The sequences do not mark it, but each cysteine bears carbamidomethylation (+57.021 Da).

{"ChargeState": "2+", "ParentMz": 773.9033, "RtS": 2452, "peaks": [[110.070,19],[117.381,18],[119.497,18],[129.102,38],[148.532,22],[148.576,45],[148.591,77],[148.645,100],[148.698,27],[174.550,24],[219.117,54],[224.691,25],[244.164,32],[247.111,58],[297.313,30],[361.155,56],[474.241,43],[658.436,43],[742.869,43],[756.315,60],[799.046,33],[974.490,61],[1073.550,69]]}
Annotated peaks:
  1073.550 b10
  974.490 y10
  247.111 b2
  361.155 b3
  219.117 a2
  474.241 b4
  129.102 y1-H2O
Best hit: M(+15.99)VNIVSGELNNAAAK
Assignment confidence: 0.90
Modifications: oxidation on M1
Elemental formula: C64H111N19O23S
Intensity explained: 38%
Bonds covered: 5 of 14
Observed mass: 1545.792 Da
Order not shown by the fragments: M1-V2, S6-N10, N11-K15

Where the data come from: Digestion: trypsin. The data come from LTQ Orbitrap.